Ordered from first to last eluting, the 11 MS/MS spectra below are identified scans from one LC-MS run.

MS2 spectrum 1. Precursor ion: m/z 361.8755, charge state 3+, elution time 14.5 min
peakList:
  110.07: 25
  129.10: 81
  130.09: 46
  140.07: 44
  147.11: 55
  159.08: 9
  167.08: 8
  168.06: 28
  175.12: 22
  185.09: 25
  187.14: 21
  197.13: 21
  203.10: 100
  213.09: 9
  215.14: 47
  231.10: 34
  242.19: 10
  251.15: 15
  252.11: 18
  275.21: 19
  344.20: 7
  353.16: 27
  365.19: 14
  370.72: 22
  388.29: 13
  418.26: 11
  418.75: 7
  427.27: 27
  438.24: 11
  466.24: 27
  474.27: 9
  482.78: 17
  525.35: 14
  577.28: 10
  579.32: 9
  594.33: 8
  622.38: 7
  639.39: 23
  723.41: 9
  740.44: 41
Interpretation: TELTNHLKK
Confidence: very high, 99%
Other contenders: -
Modifications: none
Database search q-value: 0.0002
Order not fixed by the main ion series: T1-E2
Peak annotations: a2 (203.10), y1-H2O (129.10), y1 (147.11), int. LT (215.14), y1-NH3 (130.09), y6 (740.44), b2 (231.10), y7^2 (427.27), int. LTNH (466.24), int. TNH (353.16), imm. H (110.07), y5 (639.39), y6^2 (370.72), int. LT-H2O (197.13), int. LT-CO (187.14), y2 (275.21), int. NH (252.11), y8-H2O^2 (482.78), int. HL (251.15), int. NHL (365.19), y4 (525.35), y3 (388.29), y7-H2O^2 (418.26), int. LK (242.19), b2-H2O (213.09), y6-NH3 (723.41), y7-NH3^2 (418.75)

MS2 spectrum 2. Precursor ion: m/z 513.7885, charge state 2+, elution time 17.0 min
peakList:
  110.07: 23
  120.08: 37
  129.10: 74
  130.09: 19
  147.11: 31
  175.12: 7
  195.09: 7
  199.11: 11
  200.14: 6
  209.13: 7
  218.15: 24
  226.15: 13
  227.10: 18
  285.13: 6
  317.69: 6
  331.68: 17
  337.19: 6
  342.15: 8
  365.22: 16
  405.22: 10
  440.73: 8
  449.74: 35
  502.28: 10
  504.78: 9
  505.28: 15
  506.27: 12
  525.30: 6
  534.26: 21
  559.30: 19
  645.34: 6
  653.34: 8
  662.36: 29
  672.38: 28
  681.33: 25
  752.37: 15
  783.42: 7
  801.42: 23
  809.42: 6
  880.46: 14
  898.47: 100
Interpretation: KPEIGHFAK
Confidence: very high, 99%
Other contenders: -
Modifications: none
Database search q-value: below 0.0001
Order not fixed by the main ion series: none
Peak annotations: y8 (898.47), y1-H2O (129.10), imm. F (120.08), y8^2 (449.74), y1 (147.11), b6 (662.36), y6 (672.38), int. PEIGHF (681.33), y2 (218.15), y7 (801.42), imm. H (110.07), int. PEIGH (534.26), y1-NH3 (130.09), y5 (559.30), int. PE (227.10), b6^2 (331.68), y3 (365.22), parent-NH3^2 (505.28), b8 (880.46), b2 (226.15), int. PE-CO (199.11), b7^2 (405.22), y4 (502.28), parent-H2O^2 (504.78), b8^2 (440.73), int. GHF (342.15), int. GH (195.09), b2-NH3 (209.13), y7-H2O (783.42), b6-NH3 (645.34), b3-H2O (337.19), y2-H2O (200.14), b5 (525.30), int. HF (285.13)

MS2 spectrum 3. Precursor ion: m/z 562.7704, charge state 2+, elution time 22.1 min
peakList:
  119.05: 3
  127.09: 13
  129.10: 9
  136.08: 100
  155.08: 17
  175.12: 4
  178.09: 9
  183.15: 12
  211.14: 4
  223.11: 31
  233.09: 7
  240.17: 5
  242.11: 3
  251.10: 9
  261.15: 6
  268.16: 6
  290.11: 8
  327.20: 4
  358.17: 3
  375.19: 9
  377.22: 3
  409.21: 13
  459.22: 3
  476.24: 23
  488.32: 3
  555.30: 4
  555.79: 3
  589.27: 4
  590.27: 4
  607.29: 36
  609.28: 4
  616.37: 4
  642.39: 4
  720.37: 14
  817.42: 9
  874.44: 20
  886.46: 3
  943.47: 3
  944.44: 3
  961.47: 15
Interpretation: YSGPIMTNNK
Confidence: very high, 99%
Other contenders: -
Modifications: none
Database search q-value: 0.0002
Order not fixed by the main ion series: N9-K10
Peak annotations: imm. Y (136.08), y5 (607.29), a2 (223.11), y4 (476.24), y8 (874.44), int. GP (155.08), y9 (961.47), y6 (720.37), int. GP-CO (127.09), y7^2 (409.21), int. PI-CO (183.15), b2 (251.10), y1-H2O (129.10), y7 (817.42), y3 (375.19), b3-H2O (290.11), b2-H2O (233.09), int. GPI (268.16), y2 (261.15), int. PI (211.14), y5-H2O (589.27), y9-NH3 (944.44), y3-NH3 (358.17), y9-H2O (943.47), y4-NH3 (459.22), int. SGP (242.11)

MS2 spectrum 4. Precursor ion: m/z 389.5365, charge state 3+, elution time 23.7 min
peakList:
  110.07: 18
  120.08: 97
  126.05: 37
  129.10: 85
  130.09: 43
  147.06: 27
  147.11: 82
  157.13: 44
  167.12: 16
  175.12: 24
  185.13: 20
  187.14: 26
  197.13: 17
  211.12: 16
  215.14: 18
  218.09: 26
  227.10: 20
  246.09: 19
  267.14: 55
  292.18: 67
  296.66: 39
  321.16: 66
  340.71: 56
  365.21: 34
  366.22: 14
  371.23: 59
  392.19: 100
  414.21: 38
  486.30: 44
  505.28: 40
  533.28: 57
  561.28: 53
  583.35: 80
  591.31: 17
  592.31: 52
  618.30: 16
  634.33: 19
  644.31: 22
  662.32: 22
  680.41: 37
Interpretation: AREGFTLAC[+71.0371]K
Confidence: high, 90%
Other contenders: -
Peak annotations: y3 (392.19), imm. F (120.08), y1-H2O (129.10), y1 (147.11), y2 (321.16), a5 (533.28), b5 (561.28), y1-NH3 (130.09), y4 (505.28), b4 (414.21), b6-H2O (644.31), b6 (662.32), a6 (634.33), b2-NH3 (211.12)

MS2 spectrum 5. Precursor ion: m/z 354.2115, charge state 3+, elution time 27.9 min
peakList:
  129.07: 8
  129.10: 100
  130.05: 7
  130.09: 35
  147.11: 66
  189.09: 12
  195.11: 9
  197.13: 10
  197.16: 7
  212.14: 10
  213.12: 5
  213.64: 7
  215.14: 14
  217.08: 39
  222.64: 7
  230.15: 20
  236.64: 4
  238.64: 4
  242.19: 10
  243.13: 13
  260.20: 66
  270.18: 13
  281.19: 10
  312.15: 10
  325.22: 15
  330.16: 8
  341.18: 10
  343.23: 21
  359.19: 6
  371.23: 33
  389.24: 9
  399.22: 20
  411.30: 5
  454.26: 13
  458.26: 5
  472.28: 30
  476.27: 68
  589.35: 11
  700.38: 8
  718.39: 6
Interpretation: TKIELSELK
Confidence: very high, 99%
Other contenders: -
Modifications: none
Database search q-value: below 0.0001
Order not fixed by the main ion series: T1-K2
Peak annotations: y1-H2O (129.10), y4 (476.27), y1 (147.11), y2 (260.20), int. SE (217.08), y1-NH3 (130.09), y3-H2O (371.23), b4 (472.28), b3 (343.23), b2 (230.15), b3-H2O (325.22), int. IE-CO (215.14), b4-H2O (454.26), int. IE (243.13), int. SE-CO (189.09), y5 (589.35), b2-H2O (212.14), int. ELS-H2O (312.15), y2-H2O (242.19), y3 (389.24), y6-H2O (700.38), int. ELS (330.16), y6 (718.39), y4-H2O (458.26), b2-NH3 (213.12), y4^2 (238.64), b4^2 (236.64)

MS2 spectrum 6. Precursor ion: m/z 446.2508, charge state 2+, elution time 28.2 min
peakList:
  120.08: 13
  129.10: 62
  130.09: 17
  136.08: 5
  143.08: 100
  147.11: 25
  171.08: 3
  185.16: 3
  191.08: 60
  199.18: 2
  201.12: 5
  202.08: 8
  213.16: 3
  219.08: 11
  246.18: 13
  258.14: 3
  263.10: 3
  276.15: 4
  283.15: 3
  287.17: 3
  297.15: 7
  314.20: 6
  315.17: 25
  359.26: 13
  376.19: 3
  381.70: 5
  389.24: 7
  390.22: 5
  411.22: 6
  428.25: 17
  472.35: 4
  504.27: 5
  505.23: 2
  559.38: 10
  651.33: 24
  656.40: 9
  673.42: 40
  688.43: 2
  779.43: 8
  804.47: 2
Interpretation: SMNSILVK
Confidence: very high, 99%
Other contenders: -
Modifications: none
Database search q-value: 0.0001
Order not fixed by the main ion series: none
Peak annotations: y1-H2O (129.10), a2 (191.08), y6 (673.42), int. NSI (315.17), y1 (147.11), int. NSIL (428.25), y1-NH3 (130.09), y2 (246.18), y3 (359.26), b2 (219.08), y5 (559.38), y6-NH3 (656.40), int. NSI-H2O (297.15), int. SIL (314.20), y4 (472.35), y7 (804.47)

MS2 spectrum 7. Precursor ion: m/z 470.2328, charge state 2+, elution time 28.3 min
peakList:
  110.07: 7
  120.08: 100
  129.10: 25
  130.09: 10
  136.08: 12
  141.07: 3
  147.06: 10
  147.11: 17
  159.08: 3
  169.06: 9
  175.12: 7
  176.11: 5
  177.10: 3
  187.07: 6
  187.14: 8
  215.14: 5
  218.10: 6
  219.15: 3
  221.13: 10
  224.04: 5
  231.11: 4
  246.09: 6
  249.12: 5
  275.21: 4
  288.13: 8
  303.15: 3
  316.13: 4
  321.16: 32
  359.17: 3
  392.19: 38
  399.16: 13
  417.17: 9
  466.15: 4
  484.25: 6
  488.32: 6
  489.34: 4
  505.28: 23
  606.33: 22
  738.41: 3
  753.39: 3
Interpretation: EGFTLAC[+71.0371]K
Confidence: high, 90%
Other contenders: -
Peak annotations: imm. F (120.08), y3 (392.19), y2 (321.16), y1-H2O (129.10), y4 (505.28), y5 (606.33), y1 (147.11), int. FT-CO (221.13), y1-NH3 (130.09), b4-H2O (417.17), b2-H2O (169.06), int. TL-CO (187.14), int. AC[+71.0371] (246.09), int. AC[+71.0371]-CO (218.10), b2 (187.07), int. TL (215.14), int. FT (249.12), b3-H2O (316.13), int. FT-H2O (231.11), y6 (753.39), y2-H2O (303.15), a2 (159.08), int. LAC[+71.0371] (359.17)

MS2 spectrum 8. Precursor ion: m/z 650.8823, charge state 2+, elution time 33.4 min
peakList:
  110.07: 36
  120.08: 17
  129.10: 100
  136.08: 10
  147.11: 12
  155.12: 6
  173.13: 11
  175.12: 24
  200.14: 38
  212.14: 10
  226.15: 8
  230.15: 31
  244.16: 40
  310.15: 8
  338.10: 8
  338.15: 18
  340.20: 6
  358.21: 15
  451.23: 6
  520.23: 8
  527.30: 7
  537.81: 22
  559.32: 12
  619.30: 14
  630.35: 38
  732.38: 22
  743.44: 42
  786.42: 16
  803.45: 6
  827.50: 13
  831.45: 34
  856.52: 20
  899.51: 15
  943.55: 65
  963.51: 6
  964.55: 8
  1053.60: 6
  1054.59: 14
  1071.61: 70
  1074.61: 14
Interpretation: TKQSLIAAIAER
Confidence: very high, 99%
Other contenders: -
Modifications: none
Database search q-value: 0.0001
Order not fixed by the main ion series: T1-K2, A8-E11
Peak annotations: y10 (1071.61), y9 (943.55), y7 (743.44), y6 (630.35), b2 (230.15), y1 (175.12), y8 (856.52), b3 (358.21), y10-NH3 (1054.59), y5 (559.32), b2-H2O (212.14), y10-H2O^2 (527.30), y10-H2O (1053.60), b3-H2O (340.20)

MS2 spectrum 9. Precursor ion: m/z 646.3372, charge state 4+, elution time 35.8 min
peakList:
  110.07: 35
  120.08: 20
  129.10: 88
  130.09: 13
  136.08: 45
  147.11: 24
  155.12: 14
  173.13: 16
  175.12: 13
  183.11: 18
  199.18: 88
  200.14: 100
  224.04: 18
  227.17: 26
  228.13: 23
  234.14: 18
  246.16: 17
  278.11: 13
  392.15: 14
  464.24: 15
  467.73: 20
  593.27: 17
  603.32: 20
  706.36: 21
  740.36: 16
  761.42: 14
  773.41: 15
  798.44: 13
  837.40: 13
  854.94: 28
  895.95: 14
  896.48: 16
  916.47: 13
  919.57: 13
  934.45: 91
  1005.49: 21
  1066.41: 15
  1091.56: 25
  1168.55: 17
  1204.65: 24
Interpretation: ILDDPTHPLVGKQYAPMIETESK
Confidence: high, 90%
Other contenders: -
Modifications: none
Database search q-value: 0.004
Order not fixed by the main ion series: D3-Q13, T20-E21
Peak annotations: y8 (934.45), y1-H2O (129.10), a2 (199.18), imm. Y (136.08), imm. H (110.07), b2 (227.17), y1 (147.11), y9 (1005.49), y6 (706.36), y8^2 (467.73), y2 (234.14), y10 (1168.55), y5 (593.27), y4 (464.24), y7 (837.40), y1-NH3 (130.09)

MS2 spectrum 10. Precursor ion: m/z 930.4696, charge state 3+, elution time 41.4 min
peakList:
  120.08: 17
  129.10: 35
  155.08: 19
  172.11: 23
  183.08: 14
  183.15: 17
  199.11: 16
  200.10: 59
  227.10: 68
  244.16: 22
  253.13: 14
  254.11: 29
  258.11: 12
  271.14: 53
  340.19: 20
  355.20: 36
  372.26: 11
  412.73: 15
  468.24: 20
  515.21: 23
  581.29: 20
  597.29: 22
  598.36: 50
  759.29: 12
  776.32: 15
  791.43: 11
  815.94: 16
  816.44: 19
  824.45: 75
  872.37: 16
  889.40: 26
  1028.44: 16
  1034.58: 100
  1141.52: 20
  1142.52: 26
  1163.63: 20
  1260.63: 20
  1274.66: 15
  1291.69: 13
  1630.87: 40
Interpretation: QAAPSNTDFNLPEIQEPLPEPEKPK
Confidence: high, 90%
Other contenders: -
Modifications: none
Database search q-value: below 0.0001
Order not fixed by the main ion series: Q1-A2, P4-L11, P12-I14, P17-L18, P19-E22, P24-K25
Peak annotations: y9 (1034.58), y7 (824.45), int. PE (227.10), b2 (200.10), b3 (271.14), y14 (1630.87), y6-H2O^2 (355.20), y1-H2O (129.10), b3-NH3 (254.11), b11-H2O M+1 (1142.52), a2 (172.11), int. PSNTD (515.21), y2 (244.16), int. PEIQE (597.29), int. PEPEK (581.29), y10 (1163.63), int. LPE (340.19), int. PEIQ (468.24), b11-H2O (1141.52), y14^2 M+1 (816.44), imm. F (120.08), int. PE-CO (199.11), b10-H2O (1028.44), y14^2 (815.94), y7^2 (412.73), y11-NH3 (1274.66), b2-NH3 (183.08), b3-H2O (253.13), y11 (1291.69), int. QE (258.11), y3 (372.26)

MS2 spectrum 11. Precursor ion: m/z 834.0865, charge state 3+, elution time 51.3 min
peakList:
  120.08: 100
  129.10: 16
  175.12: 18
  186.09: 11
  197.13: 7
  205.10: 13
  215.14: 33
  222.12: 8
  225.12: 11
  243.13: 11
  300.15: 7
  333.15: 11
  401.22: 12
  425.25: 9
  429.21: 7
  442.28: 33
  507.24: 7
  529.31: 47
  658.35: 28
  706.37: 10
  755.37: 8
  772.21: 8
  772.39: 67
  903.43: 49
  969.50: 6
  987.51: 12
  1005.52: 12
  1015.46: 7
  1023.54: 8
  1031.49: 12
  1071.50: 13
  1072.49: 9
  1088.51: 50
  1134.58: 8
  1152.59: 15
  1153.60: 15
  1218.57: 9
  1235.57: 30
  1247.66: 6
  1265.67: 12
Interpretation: ELGFLDKTTFIFGQMNESPGLR
Confidence: very high, 99%
Other contenders: -
Modifications: none
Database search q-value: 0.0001
Order not fixed by the main ion series: E1-L2, F4-T9, P19-L21
Peak annotations: imm. F (120.08), y7 (772.39), y10 (1088.51), y8 (903.43), y5 (529.31), y4 (442.28), a2 (215.14), y11 (1235.57), y6 (658.35), y1 (175.12), b10 M+1 (1153.60), b10 (1152.59), y10-NH3 (1071.50), int. GF (205.10), b9 (1005.52), b11 (1265.67), y9 (1031.49), b9-H2O (987.51), b2 (243.13), int. GQ (186.09), int. FGQ (333.15), b2-H2O (225.12), y11-NH3 (1218.57), y4-NH3 (425.25), b10-H2O (1134.58), y7-NH3 (755.37), y9-H2O^2 (507.24), b4-H2O (429.21), b3 (300.15), b11-H2O (1247.66)

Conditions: Peptides were produced with trypsin as the protease. Precursors were fragmented using HCD; instrument: Orbitrap Exploris 480.